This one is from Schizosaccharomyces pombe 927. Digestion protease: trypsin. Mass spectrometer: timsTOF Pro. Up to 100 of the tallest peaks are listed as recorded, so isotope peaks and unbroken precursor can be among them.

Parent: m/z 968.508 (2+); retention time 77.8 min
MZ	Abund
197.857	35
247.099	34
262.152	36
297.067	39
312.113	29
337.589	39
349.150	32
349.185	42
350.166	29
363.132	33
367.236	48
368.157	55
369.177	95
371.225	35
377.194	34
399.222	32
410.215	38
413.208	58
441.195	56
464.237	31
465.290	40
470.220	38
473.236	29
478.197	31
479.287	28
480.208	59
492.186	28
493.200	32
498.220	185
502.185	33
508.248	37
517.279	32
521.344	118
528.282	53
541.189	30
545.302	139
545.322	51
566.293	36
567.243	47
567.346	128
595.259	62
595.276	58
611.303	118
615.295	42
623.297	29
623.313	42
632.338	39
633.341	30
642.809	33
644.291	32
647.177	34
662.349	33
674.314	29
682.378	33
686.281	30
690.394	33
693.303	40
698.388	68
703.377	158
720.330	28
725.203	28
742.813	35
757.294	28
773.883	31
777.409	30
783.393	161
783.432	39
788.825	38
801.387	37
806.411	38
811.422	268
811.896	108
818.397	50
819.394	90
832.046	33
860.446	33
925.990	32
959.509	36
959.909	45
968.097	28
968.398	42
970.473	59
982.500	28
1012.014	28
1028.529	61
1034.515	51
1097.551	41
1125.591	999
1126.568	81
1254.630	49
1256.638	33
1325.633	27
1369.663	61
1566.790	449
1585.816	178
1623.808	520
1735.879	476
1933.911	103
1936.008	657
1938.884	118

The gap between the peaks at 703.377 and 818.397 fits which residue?
That is a gap of 115.020, so it matches aspartate (D) (residue mass 115.027).

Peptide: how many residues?
Length: 19 residues.

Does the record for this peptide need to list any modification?
No modifications to list.

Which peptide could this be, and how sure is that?
SIIGPVDEPPLDASPVSSR
Probability correct: 99%
Runners-up: nothing close

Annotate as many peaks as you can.
mz,ion
262.152,y2
349.185,y3
545.302,y5
632.338,y6
703.377,y7
818.397,y8
1028.529,y10
1125.591,y11
1254.630,y12
1369.663,y13
783.393,y15^2
811.896,y16^2
1735.879,y17
371.225,b4
567.346,b6
682.378,b7
811.422,b8
528.282,y5-17
801.387,y8-17
959.509,prec-18^2
1936.008,prec
367.236,int. IGPV
369.177,int. GPVD
441.195,int. PVDE
633.341,y6+i

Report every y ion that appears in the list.
y2, y3, y5, y6, y7, y8, y10, y11, y12, y13, y15, y16 and y17.

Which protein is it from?
Eukaryotic translation initiation factor 3 subunit G (tif35, P78795), residues 147 to 165.

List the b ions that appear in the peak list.
b4, b6, b7 and b8.

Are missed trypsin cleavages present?
Zero missed sites.